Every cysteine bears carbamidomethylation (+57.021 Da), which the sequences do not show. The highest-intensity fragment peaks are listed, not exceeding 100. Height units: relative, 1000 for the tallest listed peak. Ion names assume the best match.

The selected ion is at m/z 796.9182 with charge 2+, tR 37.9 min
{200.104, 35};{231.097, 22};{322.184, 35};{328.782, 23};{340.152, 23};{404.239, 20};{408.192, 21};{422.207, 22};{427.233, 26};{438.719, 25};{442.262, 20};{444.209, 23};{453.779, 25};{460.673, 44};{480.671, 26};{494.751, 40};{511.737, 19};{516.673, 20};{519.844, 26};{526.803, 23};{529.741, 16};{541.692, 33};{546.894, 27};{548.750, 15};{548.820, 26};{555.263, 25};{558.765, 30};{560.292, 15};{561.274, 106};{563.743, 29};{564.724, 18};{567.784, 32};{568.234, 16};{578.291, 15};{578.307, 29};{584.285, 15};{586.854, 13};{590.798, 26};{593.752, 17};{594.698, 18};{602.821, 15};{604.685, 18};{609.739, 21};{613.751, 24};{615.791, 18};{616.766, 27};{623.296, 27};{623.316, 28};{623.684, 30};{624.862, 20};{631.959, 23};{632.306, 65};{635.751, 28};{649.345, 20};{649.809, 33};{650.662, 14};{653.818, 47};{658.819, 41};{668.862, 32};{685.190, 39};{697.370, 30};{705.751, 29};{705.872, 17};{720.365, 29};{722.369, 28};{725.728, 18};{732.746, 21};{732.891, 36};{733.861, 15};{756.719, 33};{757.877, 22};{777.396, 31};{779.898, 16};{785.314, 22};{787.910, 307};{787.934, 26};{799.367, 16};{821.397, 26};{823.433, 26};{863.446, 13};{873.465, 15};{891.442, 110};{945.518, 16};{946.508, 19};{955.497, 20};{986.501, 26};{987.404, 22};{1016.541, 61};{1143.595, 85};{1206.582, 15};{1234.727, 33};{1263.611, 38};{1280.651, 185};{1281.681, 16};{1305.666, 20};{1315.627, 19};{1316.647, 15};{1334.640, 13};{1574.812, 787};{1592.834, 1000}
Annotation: y(8) (873.465) | y(11) (1143.595) | y(12) (1280.651) | y(13)^2 (697.370) | y(14)^2 (732.891) | b(2) (200.104) | b(5) (578.307) | b(6) (649.345) | b(7) (720.365) | b(8) (777.396) | b(9) (891.442) | y(4)-H2O (442.262) | y(12)-NH3 (1263.611) | b(5)-H2O (560.292) | b(5)-NH3 (561.274) | b(6)-NH3 (632.306) | b(10)-H2O (986.501) | b(11)-NH3^2 (558.765) | b(12)-NH3^2 (623.296) | b(13)-H2O (1315.627) | b(13)-NH3^2 (658.819) | a(9) (863.446) | prec-H2O^2 (787.910) | prec (1592.834) | int(ALH) (322.184)
Candidate sequences:
- QALHQAAGNLEEALK - secure
Mods: none
Chemical formula: C68H113N21O23
Precursor mass error: -6.3 ppm
Share of listed intensity explained: 48%
Cleavages seen: 9 of 14
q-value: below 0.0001
Measured neutral mass: 1591.822 Da

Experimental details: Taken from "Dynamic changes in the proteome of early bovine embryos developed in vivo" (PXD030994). The biological material was derived from Bos taurus. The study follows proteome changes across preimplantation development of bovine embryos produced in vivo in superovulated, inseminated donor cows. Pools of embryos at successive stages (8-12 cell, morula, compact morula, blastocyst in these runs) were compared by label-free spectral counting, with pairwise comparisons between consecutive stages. Conditions of this sample: strain: Holstein (donor dams); material: pooled embryos; setting: developed in vivo; time: 8-12 cell stage. Proteolytic enzyme: trypsin. Acquired on timsTOF Pro.